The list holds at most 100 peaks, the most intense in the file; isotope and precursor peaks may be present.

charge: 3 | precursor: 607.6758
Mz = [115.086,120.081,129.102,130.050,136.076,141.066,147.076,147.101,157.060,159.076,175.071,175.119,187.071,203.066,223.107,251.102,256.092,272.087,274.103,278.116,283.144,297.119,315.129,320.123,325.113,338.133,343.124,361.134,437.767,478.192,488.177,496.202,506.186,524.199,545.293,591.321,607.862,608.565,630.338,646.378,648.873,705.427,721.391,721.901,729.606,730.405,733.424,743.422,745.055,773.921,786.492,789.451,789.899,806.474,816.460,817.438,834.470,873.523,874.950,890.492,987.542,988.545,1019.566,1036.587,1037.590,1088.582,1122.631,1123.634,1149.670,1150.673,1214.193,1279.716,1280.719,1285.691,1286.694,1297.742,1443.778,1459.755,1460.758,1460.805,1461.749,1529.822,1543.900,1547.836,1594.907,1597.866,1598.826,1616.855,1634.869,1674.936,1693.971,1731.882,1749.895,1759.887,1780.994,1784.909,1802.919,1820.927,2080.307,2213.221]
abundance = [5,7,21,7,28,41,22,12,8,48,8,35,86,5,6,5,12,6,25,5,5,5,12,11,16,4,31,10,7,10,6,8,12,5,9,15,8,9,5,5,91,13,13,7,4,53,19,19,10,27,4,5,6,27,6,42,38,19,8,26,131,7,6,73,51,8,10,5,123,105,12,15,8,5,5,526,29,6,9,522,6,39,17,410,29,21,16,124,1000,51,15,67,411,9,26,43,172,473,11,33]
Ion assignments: y(1) at 147.076, y(2) at 278.116, y(5) at 630.338, y(6) at 743.422, y(7) at 890.492, y(8) at 987.542, y(9) at 1088.582, b(6) at 733.424, b(7) at 834.470, b(13) at 1543.900, b(14) at 1674.936, y(1)-NH3 at 130.050, b(7)-H2O at 816.460, b(7)-NH3 at 817.438, a(6) at 705.427, a(7) at 806.474, F immonium at 120.081, Y immonium at 136.076, y(8) isotope at 988.545
First choice: KAKEYITPFIRPVMQ, fairly confident, 90%
Formula: C85H137N21O21S
Calculated monoisotopic mass: 1820.0019 Da
Precursor error: +2.0 ppm
Intensity explained: 8%
Protein: Importin 7 (IPO7, E1BGE5)
Position in protein: 530-544
Measured neutral mass: 1820.006 Da
Probably co-isolated: ADSSYFLYSKLRVDR, charge 3, m/z 607.32; its peaks: y(1) at 175.119, b(2) at 187.071, b(3) at 274.103, b(4) at 361.134, b(5) at 524.199, y(6) at 786.492, y(7) at 873.523, y(8) at 1036.587, y(9) at 1149.670

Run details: This one is from Bos taurus. A protease was not used on the sample before the peptides were measured.